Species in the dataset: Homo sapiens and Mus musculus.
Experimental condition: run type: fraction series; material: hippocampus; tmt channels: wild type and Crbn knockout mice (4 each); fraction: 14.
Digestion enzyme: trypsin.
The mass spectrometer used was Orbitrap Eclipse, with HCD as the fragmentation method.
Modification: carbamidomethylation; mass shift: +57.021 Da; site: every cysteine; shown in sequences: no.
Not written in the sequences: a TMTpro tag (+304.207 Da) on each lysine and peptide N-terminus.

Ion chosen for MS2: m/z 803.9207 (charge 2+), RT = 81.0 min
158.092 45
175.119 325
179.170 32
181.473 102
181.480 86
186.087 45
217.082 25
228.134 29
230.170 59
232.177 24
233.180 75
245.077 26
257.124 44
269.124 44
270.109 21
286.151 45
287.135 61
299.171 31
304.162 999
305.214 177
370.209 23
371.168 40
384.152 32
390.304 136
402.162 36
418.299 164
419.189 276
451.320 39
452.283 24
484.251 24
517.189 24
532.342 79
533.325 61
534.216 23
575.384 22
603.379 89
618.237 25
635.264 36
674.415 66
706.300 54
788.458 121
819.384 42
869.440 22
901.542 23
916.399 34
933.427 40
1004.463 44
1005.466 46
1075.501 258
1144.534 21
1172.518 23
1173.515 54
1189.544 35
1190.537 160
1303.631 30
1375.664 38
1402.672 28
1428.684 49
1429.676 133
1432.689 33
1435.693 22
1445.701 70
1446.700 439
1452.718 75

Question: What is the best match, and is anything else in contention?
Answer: INAANIATDDER [0.99]

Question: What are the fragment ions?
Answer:
175.119,y1
304.162,y2
419.189,y3
534.216,y4
635.264,y5
706.300,y6
819.384,y7
933.427,y8
1004.463,y9
1075.501,y10
1189.544,y11
418.299,b1
532.342,b2
603.379,b3
674.415,b4
788.458,b5
901.542,b6
158.092,y1-NH3
286.151,y2-H2O
287.135,y2-NH3
402.162,y3-NH3
517.189,y4-NH3
618.237,y5-NH3
916.399,y8-NH3
1172.518,y11-NH3
390.304,a1
575.384,a3
186.087,int(NA)
217.082,int(TD)
228.134,int(NI)
245.077,int(DE)
257.124,int(NAA)
299.171,int(ANI)
370.209,int(AANI)
371.168,int(NAAN)
305.214,tag ion
1005.466,y9 iso1

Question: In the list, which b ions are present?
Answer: b1, b2, b3, b4, b5 and b6.

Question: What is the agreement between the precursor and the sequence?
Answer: Compared with the calculated m/z (803.9214), the error amounts to -0.9 ppm.

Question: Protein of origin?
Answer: Sodium/potassium-transporting ATPase subunit beta-2 (ATP1B2, P14415, Homo sapiens), residues 263 to 274 (not unique: other genes encoding it, 1).